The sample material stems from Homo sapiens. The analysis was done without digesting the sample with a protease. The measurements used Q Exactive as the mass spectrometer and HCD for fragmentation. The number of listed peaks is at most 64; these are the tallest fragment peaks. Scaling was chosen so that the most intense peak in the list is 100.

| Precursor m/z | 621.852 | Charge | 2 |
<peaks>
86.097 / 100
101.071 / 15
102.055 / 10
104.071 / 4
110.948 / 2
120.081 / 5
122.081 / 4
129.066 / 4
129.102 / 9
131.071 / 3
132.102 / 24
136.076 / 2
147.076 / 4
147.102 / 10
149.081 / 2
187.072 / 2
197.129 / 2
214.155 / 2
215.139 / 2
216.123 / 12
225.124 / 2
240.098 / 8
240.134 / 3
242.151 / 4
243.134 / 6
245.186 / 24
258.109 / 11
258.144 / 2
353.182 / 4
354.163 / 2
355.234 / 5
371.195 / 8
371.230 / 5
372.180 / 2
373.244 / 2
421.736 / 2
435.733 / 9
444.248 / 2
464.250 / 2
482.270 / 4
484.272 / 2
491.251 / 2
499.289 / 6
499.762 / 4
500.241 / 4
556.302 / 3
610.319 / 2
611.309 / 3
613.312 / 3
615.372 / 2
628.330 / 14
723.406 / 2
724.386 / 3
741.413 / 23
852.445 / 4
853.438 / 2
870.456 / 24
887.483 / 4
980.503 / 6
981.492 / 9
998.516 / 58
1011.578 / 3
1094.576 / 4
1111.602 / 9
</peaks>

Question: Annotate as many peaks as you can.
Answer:
132.102	y1 +L
245.186	y2 +L
373.244	y3 +Q
615.372	y5 +LE
258.144	b2 +KE
371.230	b3 +I
499.289	b4 +Q
628.330	b5 +E
741.413	b6 +L
870.456	b7 +E
435.733	b7^2+
998.516	b8 +Q
499.762	b8^2+
1111.602	b9 +L
556.302	b9^2+
355.234	y3-18
484.272	y4-18
240.134	b2-18
610.319	b5-18
611.309	b5-17
723.406	b6-18
724.386	b6-17
852.445	b7-18
853.438	b7-17
980.503	b8-18
981.492	b8-17
491.251	b8-17^2+
1094.576	b9-17
214.155	int. IQ-28
215.139	int. EI-28
225.124	int. EI-18
240.098	int. QE-18
242.151	int. IQ
243.134	int. EI
258.109	int. QE
353.182	int. EIQ-18
371.195	int. EIQ
86.097	Imm-L/I
101.071	Imm-Q
102.055	Imm-E

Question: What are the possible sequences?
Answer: KEIQELEQLL
Estimated confidence: 99%